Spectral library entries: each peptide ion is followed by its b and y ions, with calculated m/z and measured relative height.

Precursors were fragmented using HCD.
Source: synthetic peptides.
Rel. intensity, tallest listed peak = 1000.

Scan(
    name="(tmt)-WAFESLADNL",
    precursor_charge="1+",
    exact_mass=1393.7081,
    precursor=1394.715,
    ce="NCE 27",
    mz=[416.250, 487.287, 634.355, 763.398, 850.430, 963.514, 1034.551, 1149.578, 1263.621],
    i=[260, 290, 270, 630, 480, 780, 580, 1000, 320],
    annotation=["b1+", "b2+", "b3+", "b4+", "b5+", "b6+", "b7+", "b8+", "b9+"]
)

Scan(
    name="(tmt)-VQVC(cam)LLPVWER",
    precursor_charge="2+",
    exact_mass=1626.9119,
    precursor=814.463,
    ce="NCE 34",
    mz=[175.119, 304.162, 329.239, 457.297, 490.241, 556.366, 589.309, 686.362, 716.396, 799.446, 829.480, 912.530, 942.564, 1039.617, 1072.561, 1138.686, 1171.629, 1299.688, 1324.765, 1453.807],
    i=[980, 100, 980, 1000, 160, 430, 50, 610, 820, 230, 970, 190, 990, 50, 440, 190, 350, 610, 20, 120],
    annotation=["y1+", "y2+", "b1+", "b2+", "y3+", "b3+", "y4+", "y5+", "b4+", "y6+", "b5+", "y7+", "b6+", "b7+", "y8+", "b8+", "y9+", "y10+", "b9+", "b10+"]
)

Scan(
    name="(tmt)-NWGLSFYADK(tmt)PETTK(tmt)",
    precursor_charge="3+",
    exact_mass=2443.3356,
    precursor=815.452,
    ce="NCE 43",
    mz=[344.213, 376.276, 477.323, 530.292, 578.371, 581.366, 587.314, 700.398, 707.414, 787.430, 804.466, 820.945, 934.498, 1097.562, 1161.724, 1168.599, 1283.626],
    i=[1000, 460, 320, 270, 310, 640, 570, 380, 100, 380, 880, 100, 180, 110, 60, 70, 290],
    annotation=["b1+", "y1+", "y2+", "b2+", "y3+", "y6++", "b3+", "b4+", "y4+", "b5+", "y5+", "b10++", "b6+", "b7+", "y6+", "b8+", "b9+"]
)

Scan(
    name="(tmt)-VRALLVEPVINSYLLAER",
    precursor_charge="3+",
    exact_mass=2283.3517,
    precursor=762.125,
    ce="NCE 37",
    mz=[175.119, 243.174, 278.692, 304.162, 329.239, 335.234, 375.199, 391.776, 441.310, 485.340, 488.283, 505.832, 554.358, 601.367, 603.892, 637.859, 660.434, 669.461, 717.456, 760.972, 764.430, 782.545, 842.503, 851.462, 881.613, 899.045, 965.505, 1010.656, 1055.627, 1078.589, 1177.658, 1206.777, 1274.710, 1319.861, 1403.753],
    i=[210, 30, 10, 20, 10, 60, 90, 220, 290, 20, 130, 950, 1000, 150, 520, 40, 130, 40, 100, 90, 130, 140, 30, 230, 110, 20, 480, 290, 20, 340, 80, 80, 230, 10, 30],
    annotation=["y1+", "b2++", "b3++", "y2+", "b1+", "b4++", "y3+", "b5++", "b6++", "b2+", "y4+", "b7++", "b8++", "y5+", "b9++", "y11++", "b10++", "b4+", "b11++", "b12++", "y6+", "b5+", "b13++", "y7+", "b6+", "b14++", "y8+", "b7+", "b17++", "y9+", "y10+", "b9+", "y11+", "b10+", "y12+"]
)